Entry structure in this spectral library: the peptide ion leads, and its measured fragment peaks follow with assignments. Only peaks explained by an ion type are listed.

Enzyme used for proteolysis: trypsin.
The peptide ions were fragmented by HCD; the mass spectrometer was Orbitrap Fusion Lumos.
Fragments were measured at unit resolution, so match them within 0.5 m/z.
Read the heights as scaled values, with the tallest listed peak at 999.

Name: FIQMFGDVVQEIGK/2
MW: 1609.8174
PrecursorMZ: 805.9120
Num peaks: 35
186.13 54 y(2)-H2O
204.17 306 y(2)
233.23 866 a(2)
261.15 301 b(2)
317.26 204 y(3)
371.17 127 b(3)-H2O
389.23 876 b(3)
390.16 204 b(3) 13C
428.30 109 y(4)-H2O
446.28 256 y(4)
447.16 91 y(4) 13C
520.22 119 b(4)
556.27 119 y(5)-H2O
557.38 154 y(5)-NH3
574.38 394 y(5)
575.33 74 y(5) 13C
649.33 60 b(5)-H2O
667.07 641 y(12)-H2O++
673.44 384 y(6)
674.49 91 y(6) 13C
772.51 239 y(7)
773.44 108 y(7) 13C
887.55 236 y(8)
888.49 159 y(8) 13C
944.53 999 y(9)
945.53 390 y(9) 13C
1019.57 58 b(9)-H2O
1091.66 854 y(10)
1092.64 486 y(10) 13C
1222.67 697 y(11)
1223.64 349 y(11) 13C
1333.70 299 y(12)-NH3
1334.72 151 y(12)-NH3 13C
1350.74 200 y(12)
1351.74 118 y(12) 13C
Posterior probability: 99%

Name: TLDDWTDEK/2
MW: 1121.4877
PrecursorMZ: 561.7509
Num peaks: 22
159.07 31 immonium W
187.19 907 a(2)
215.17 240 b(2)
258.16 62 y(2)-H2O
276.19 92 y(2)
330.20 52 b(3)
391.23 77 y(3)
417.21 44 a(4)
445.30 22 b(4)
492.34 106 y(4)
493.30 22 y(4) 13C
678.34 183 y(5)
679.32 77 y(5) 13C
793.41 183 y(6)
794.42 69 y(6) 13C
890.42 57 y(7)-H2O
891.39 60 y(7)-NH3
892.42 15 y(7)-NH3 13C
908.41 999 y(7)
909.37 494 y(7) 13C
1021.47 81 y(8)
1022.50 42 y(8) 13C
Posterior probability: 99%

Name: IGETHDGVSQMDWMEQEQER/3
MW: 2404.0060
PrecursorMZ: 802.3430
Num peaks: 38
159.12 393 immonium W
175.13 138 y(1)
304.20 79 y(2)
432.22 196 y(3)
512.93 80 b(10)++
538.32 76 b(5)
561.27 300 y(4)
562.24 76 y(4) 13C
635.67 112 b(12)++
653.33 137 b(6)
672.40 141 y(5)-NH3
689.35 455 y(5)
690.35 218 y(5) 13C
710.43 101 b(7)
785.44 169 b(14)-H2O++
791.40 71 b(8)-H2O
809.46 369 b(8)
810.46 113 b(8) 13C
818.42 999 y(6)
819.44 438 y(6) 13C
878.43 101 b(9)-H2O
896.50 118 b(9)
932.46 103 y(7)-NH3
949.47 855 y(7)
950.45 408 y(7) 13C
1006.53 116 b(10)-H2O
1024.47 208 b(10)
1025.50 125 b(10) 13C
1135.55 402 y(8)
1136.54 275 y(8) 13C
1155.55 109 b(11)
1250.57 305 y(9)
1251.59 222 y(9) 13C
1270.64 460 b(12)
1271.58 314 b(12) 13C
1381.63 132 y(10)
1382.58 81 y(10) 13C
1456.69 77 b(13)
Posterior probability: 99%

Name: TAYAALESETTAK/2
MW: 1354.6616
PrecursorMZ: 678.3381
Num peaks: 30
173.07 282 b(2)
201.19 92 y(2)-NH3
218.12 116 y(2)
319.23 186 y(3)
336.20 423 b(3)
383.17 148 y(7)++
389.15 114 b(4)-H2O
407.21 238 b(4)
420.31 251 y(4)
450.28 73 a(5)
460.25 166 b(5)-H2O
478.35 134 b(5)
532.27 82 y(5)-NH3
549.40 123 y(5)
573.25 110 b(6)-H2O
583.35 74 y(11)-H2O++
636.35 502 y(6)
637.39 94 y(6) 13C
747.39 130 y(7)-H2O
765.38 810 y(7)
766.40 239 y(7) 13C
878.50 729 y(8)
879.52 455 y(8) 13C
931.44 79 y(9)-H2O
949.52 999 y(9)
950.54 468 y(9) 13C
1020.57 894 y(10)
1021.61 371 y(10) 13C
1183.64 375 y(11)
1184.76 132 y(11) 13C
Posterior probability: 99%